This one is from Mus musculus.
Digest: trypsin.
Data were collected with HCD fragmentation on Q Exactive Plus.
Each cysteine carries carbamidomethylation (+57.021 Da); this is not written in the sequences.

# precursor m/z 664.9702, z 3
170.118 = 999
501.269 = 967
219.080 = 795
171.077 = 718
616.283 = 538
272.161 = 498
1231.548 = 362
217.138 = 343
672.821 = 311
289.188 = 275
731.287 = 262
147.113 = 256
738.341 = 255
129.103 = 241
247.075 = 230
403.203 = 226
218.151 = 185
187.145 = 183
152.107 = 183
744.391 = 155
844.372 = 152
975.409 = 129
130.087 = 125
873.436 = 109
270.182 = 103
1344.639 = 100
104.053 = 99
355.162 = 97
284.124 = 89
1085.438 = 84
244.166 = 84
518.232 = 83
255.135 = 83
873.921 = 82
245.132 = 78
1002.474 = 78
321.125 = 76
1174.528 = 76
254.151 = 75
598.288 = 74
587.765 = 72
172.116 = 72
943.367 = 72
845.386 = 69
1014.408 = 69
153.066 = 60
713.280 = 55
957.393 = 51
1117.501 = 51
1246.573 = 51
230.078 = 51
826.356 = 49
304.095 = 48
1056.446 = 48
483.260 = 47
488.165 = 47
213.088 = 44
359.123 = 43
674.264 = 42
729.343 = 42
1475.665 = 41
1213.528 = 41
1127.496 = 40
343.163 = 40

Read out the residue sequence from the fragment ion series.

The 3+ precursor ion, m/z 664.9702, has neutral mass 1991.889 Da.

y ladder as read from the C-terminus, with water plus a proton (19.018) as the base:
y1 147.113: +128.095 = K
y2 218.151: +71.038 = A
y3 289.188: +71.037 = A
y5 501.269: +212.081 = a gap consistent with D + P
y7 744.391: +243.122 = a gap consistent with D + K, or R + S
y8 873.436: +129.045 = E
y9 1002.474: +129.038 = E
y10 1117.501: +115.027 = D
y11 1174.528: +57.027 = G
y12 1231.548: +57.020 = G
y13 1344.639: +113.091 = L/I
y14 1475.665: +131.026 = M
How far from the last y ion to MH+? 517.23 = an unread stretch

b series | from N-terminus | start H+ (1.007):
b2 247.075: +246.068 = a gap consistent with D + M
b3 304.095: +57.020 = G
b? 518.232: +214.137 = a gap consistent with L/I + T

Partial sequence: [gap 246.068]G[gap 214.137]MLGGDEE[gap 243.122][gap 212.081]AAK. L is written for L/I.

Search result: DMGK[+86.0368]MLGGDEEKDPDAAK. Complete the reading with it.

246.068 = DM (calculated 246.067)
214.137 = K[+86.0368] (calculated 214.132)
243.122 = KD (calculated 243.122)
212.081 = PD (calculated 212.080)
Calculated mass 1991.882 Da; observed 1991.889 Da.

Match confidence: 90%
Annotation:
  104.053 immonium M
  129.103 y1-18
  130.087 y1-17
  147.113 y1
  213.088 int. DP
  217.138 int. ML-28
  218.151 y2
  219.080 a2
  230.078 int. GGD
  245.132 int. ML
  247.075 b2
  272.161 y3-17
  284.124 int. PDA
  289.188 y3
  304.095 b3
  343.163 int. LGGD
  355.162 int. PDAA
  359.123 int. GGDE
  403.203 int. MGK[+86.0368]
  483.260 y5-18
  501.269 y5
  518.232 b4
  587.765 y11(2+)
  598.288 y6-18
  672.821 y13(2+)
  729.343 y14-18(2+)
  738.341 y14(2+)
  744.391 y7
  873.436 y8
  873.921 y16(2+)
  1002.474 y9
  1117.501 y10
  1174.528 y11
  1213.528 y12-18
  1231.548 y12
  1344.639 y13
  1475.665 y14